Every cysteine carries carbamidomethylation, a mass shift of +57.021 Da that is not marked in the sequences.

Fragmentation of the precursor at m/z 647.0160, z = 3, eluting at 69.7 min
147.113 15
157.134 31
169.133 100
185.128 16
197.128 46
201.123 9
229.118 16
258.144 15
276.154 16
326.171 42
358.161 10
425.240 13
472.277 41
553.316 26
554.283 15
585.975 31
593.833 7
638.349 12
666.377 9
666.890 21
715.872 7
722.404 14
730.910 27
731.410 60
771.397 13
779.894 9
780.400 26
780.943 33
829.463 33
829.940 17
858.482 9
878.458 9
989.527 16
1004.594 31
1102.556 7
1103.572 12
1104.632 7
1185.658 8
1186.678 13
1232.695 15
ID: IAPVEVEVPRLPS(+79.97)PVEK
ID confidence: fairly confident
Molecular formula: C85H144N21O28P; Monoisotopic mass: 1938.0227 Da; Error: +1.8 ppm; Cleavages seen: 6 of 16; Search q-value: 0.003; Source protein: WW domain-containing protein (SMACR_12886, A0A8S8ZYV8); Neutral mass: 1938.026 Da; Order not shown by the fragments: I1-A2, P3-V4, E5-V8, P9-S13, P14-V15
Interpreted peaks: 147.113 y1 +K, 276.154 y2 +E, 472.277 y4 +PV, 1102.556 y9, 779.894 y13(2+), 185.128 b2 +IA, 258.144 y2-H2O, 638.349 y6-H3PO4, 1004.594 y9-H3PO4, 1232.695 y11-H3PO4, 666.377 y12-H3PO4(2+), 730.910 y13-H3PO4(2+), 1186.678 b11-NH3, 157.134 a2, 326.171 internal PVE, 358.161 internal EVE, 425.240 internal PVEV, 554.283 internal PVEVE

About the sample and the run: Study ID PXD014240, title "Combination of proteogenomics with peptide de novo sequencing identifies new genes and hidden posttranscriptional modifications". Sample: Sordaria macrospora. Conditions of this sample: strain: R19027 (wild type); genotype: wild type; genome: PRJNA391581; material: mycelium; time: 7 days; medium: BMM liquid medium; method: trypsin digestion, pH 8. Proteins were digested with trypsin.